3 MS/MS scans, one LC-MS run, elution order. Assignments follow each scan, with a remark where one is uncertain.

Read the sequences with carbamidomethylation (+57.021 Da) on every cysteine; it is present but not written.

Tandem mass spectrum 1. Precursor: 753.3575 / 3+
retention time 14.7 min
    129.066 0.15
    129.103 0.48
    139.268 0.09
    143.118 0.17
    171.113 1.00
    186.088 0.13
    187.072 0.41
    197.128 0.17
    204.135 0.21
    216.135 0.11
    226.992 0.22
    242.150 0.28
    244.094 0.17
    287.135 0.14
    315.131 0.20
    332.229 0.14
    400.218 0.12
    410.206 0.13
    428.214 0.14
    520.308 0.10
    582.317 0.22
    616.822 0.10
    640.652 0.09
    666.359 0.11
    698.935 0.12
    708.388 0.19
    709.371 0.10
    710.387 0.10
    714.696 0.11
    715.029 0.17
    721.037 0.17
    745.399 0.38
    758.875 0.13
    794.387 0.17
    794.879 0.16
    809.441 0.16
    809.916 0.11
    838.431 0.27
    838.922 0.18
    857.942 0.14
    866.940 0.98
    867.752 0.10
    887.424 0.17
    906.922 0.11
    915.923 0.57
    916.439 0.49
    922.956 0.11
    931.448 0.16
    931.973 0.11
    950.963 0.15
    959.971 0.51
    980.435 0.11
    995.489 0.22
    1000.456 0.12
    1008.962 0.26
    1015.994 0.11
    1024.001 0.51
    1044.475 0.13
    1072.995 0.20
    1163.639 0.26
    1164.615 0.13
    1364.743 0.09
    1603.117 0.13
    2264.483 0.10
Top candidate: LGAGEGGEASVS[+79.9663]PEKTSTTSKGK (0.98)
Calculated mass: 2257.0475 Da
Precursor neutral mass: 2257.051 Da
Identified fragments:
204.135: y2+
332.229: y3+
520.308: y5+
708.388: y7+
809.441: y8+
1163.639: y11+
582.317: y11++
758.875: y14++
794.387: y15++
887.424: y17++
915.923: y18++
980.435: y19++
1008.962: y20++
1044.475: y21++
1072.995: y22++
171.113: b2+
242.150: b3+
428.214: b5+
129.103: y1-H2O+
616.822: y12-H3PO4++
666.359: y13-H3PO4++
745.399: y15-H3PO4++
809.916: y16-H3PO4++
838.431: y17-H3PO4++
866.940: y18-H3PO4++
906.922: y18-H2O++
931.448: y19-H3PO4++
959.971: y20-H3PO4++
1000.456: y20-NH3++
995.489: y21-H3PO4++
1024.001: y22-H3PO4++
410.206: b5-H2O+
143.118: a2+
400.218: a5+
129.066: int(GA)
186.088: int(GAG)
187.072: int(GE)
216.135: int(SK)
244.094: int(GEG)
315.131: int(GAGE)

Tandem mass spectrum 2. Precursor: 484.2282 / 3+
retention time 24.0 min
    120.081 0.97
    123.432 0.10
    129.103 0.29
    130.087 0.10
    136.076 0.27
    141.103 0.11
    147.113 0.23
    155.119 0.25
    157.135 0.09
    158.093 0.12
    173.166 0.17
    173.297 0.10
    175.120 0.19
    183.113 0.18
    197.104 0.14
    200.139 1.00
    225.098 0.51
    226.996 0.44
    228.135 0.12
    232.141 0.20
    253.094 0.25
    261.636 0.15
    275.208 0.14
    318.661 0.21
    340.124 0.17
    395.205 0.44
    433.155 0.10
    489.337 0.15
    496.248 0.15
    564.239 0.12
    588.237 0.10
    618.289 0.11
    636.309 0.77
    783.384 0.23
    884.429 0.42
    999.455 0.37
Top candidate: NISHDTFGT[-18.0106]TYGR (0.80); else NISHDTFGTT[-18.0106]YGR (0.05)
Precursor neutral mass: 1449.663 Da
Identified fragments for the first candidate:
175.120: y1+
232.141: y2+
395.205: y3+
496.248: y4+
636.309: y6+
318.661: y6++
783.384: y7+
884.429: y8+
999.455: y9+
228.135: b2+
158.093: y1-NH3+
200.139: a2+
197.104: int(SH-CO)
225.098: int(SH)
253.094: int(HD)
340.124: int(SHD)
120.081: imm. F
136.076: imm. Y

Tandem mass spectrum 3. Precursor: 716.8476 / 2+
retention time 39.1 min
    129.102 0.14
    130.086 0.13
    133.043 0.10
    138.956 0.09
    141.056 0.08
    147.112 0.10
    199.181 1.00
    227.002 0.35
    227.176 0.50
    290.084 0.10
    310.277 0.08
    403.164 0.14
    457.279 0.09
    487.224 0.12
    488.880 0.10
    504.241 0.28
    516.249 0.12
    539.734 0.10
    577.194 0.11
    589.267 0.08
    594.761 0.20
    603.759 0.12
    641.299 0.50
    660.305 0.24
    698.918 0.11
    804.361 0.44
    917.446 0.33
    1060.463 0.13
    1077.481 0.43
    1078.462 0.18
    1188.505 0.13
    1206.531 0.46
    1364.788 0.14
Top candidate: ILECLYHQNDK (0.99)
Calculated mass: 1431.6816 Da
Precursor neutral mass: 1431.681 Da
Identified fragments:
147.112: y1+
504.241: y4+
641.299: y5+
804.361: y6+
917.446: y7+
1077.481: y8+
1206.531: y9+
603.759: y9++
660.305: y10++
227.176: b2+
516.249: b4+
129.102: y1-H2O+
130.086: y1-NH3+
1060.463: y8-NH3+
1188.505: y9-H2O+
594.761: y9-H2O++
199.181: a2+
403.164: int(LEC)
133.043: imm. C(cam)

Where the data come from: Organism: Homo sapiens. Enzyme: trypsin. The instrument was Orbitrap Exploris 480, and the fragmentation method was HCD.